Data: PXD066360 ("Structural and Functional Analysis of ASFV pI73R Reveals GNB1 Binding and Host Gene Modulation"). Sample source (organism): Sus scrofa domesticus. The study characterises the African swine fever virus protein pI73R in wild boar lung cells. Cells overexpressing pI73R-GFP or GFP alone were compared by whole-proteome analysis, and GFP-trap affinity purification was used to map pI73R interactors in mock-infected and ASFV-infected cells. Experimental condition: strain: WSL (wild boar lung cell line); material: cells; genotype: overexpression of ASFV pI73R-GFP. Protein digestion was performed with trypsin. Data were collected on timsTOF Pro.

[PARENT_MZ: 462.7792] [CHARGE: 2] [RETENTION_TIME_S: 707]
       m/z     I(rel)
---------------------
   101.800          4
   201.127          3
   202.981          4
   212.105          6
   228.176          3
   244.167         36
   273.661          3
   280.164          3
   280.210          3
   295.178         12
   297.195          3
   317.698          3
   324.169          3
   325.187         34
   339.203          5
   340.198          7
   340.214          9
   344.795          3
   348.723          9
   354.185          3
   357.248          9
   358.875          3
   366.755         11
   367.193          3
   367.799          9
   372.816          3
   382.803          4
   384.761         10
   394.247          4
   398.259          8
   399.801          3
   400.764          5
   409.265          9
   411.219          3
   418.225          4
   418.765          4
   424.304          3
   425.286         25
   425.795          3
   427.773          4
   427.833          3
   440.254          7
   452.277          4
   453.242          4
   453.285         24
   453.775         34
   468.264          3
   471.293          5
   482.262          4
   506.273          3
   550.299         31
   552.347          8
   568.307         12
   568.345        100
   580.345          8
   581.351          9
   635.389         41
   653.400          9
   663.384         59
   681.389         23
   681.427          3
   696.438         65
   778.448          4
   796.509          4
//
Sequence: EVKPNIPK
Conf.: firm
Monoisotopic mass: 923.5440 Da
Share of listed intensity explained: 62%
Backbone bonds with an ion: 7 of 7
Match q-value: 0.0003
Source protein: Large ribosomal subunit protein eL29 (RPL29, Q95281)
Interpreted peaks: {"y5+": 568.35, "y6+": 696.44, "b6-H2O+": 663.38, "y2+": 244.17, "p-H2O++": 453.78, "PNI internal": 325.19, "b5-H2O+": 550.30, "b6+": 681.39, "b5+": 568.31, "a6+": 653.40, "y6-NH3++": 340.21, "y6++": 348.72, "y3+": 357.25, "y7++": 398.26, "KPN internal": 340.20, "PN internal": 212.11, "y4+": 471.29, "b3-H2O+": 339.20, "b7+": 778.45}